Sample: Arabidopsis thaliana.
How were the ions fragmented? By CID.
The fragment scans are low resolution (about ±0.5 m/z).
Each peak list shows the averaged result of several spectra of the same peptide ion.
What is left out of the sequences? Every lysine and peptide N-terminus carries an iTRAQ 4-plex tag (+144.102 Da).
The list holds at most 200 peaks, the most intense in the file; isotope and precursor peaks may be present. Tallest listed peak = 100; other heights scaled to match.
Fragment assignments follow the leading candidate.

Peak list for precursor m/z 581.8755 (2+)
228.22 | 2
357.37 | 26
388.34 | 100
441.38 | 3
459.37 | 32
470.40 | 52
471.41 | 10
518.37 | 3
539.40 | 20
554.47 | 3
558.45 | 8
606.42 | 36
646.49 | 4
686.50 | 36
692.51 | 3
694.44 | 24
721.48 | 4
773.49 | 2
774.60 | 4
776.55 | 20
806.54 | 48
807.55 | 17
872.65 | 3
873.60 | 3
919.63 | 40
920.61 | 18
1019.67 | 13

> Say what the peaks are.
y(2) +PK 388.34 | y(3) +A 459.37 | y(4) +F 606.42 | y(6) +LS 806.54 | y(7) +I 919.63 | b(2) +VI 357.37 | b(3) +L 470.40 | b(7) 872.65 | y(3)-H2O 441.38 | b(4)-H2O 539.40 | b(5)-H2O 686.50 | b(3) iso1 471.41 | y(6) iso1 807.55 | y(7) iso1 920.61

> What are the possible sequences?
VILSFAPK (99%)

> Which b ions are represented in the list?
b2, b3 and b7.